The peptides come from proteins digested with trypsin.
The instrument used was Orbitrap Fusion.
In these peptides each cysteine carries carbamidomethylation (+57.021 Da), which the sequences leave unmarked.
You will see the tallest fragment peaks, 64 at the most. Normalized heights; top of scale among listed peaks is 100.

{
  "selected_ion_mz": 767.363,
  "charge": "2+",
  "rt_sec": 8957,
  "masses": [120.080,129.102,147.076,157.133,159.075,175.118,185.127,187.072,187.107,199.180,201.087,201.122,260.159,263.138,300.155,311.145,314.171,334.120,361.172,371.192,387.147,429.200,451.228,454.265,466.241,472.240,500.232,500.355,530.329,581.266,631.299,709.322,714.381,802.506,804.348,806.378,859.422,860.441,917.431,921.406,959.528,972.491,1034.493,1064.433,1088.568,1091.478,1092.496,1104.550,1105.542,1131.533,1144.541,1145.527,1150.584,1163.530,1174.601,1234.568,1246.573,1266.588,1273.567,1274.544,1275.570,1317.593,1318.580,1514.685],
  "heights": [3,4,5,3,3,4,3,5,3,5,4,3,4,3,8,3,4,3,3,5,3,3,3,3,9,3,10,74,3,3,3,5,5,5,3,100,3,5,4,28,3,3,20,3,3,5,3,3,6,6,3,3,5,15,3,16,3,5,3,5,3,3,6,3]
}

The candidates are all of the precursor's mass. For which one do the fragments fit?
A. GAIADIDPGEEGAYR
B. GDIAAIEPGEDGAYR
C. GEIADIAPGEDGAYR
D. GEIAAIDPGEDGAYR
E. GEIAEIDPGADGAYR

The peptide is GEIAEIDPGADGAYR (E).

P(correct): 99%
Explained peaks: y1 at 175.118; y4 at 466.241; y5 at 581.266; y7 at 709.322; y8 at 806.378; y9 at 921.406; y10 at 1034.493; y11 at 1163.530; y12 at 1234.568; b2 at 187.072; b3 at 300.155; b4 at 371.192; b5 at 500.232; y11-H2O at 1145.527; a2 at 159.075; a5 at 472.240; IA-CO internal at 157.133; IA internal at 185.127; AE internal at 201.087; EIA internal at 314.171; AEID internal at 429.200